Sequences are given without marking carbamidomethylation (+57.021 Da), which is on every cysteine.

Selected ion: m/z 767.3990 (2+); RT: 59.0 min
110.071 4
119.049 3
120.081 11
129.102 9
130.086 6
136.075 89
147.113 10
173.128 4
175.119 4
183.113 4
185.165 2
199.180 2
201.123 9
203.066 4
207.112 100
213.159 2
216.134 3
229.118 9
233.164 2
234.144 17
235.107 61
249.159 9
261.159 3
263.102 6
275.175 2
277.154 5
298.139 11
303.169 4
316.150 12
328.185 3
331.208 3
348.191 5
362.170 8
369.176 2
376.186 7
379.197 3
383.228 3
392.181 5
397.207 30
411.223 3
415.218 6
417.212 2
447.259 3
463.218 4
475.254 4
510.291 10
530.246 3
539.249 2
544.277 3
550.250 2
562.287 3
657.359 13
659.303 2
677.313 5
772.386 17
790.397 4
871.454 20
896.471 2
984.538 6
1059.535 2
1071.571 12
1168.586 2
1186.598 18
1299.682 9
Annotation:
147.11: y1 +K
234.14: y2 +S
397.21: y3 +Y
510.29: y4 +I
657.36: y5 +F
772.39: y6 +D
871.45: y7 +V
984.54: y8 +L
1071.57: y9 +S
1186.60: y10 +D
1299.68: y11 +L
235.11: b2 +AY
348.19: b3 +L
463.22: b4 +D
550.25: b5 +S
129.10: y1-H2O
130.09: y1-NH3
216.13: y2-H2O
379.20: y3-H2O
1168.59: y10-H2O
207.11: a2
173.13: int. SL-CO
183.11: int. SL-H2O
185.17: int. LV-CO
201.12: int. SL
203.07: int. DS
213.16: int. LV
229.12: int. LD
233.16: int. FI-CO
249.16: int. YL-CO
261.16: int. FI
263.10: int. DF
277.15: int. YL
298.14: int. LDS-H2O
316.15: int. LDS
328.19: int. LVD
362.17: int. VDF
376.19: int. DFI
392.18: int. YLD
415.22: int. DSLV
475.25: int. LVDF
539.25: int. DFIY
120.08: imm(F)
136.08: imm(Y)
Proposed sequence: AYLDSLVDFIYSK - 0.99
Elemental formula: C73H108N14O22
Share of listed intensity explained: 91%
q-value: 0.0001
Protein match: TadZ-like receiver domain-containing protein (Cthe_1340, A3DF43)
Location: 14-26

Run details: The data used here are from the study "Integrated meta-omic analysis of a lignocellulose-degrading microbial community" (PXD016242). Sample conditions: organism: SEM1b microbial consortium (Ruminiclostridium thermocellum, Coprothermobacter proteolyticus, Methanothermobacter thermautotrophicus and others); material: cells from culture; medium: spruce cellulose medium; time: 13 h. Digested with trypsin. Acquisition: HCD on Q Exactive.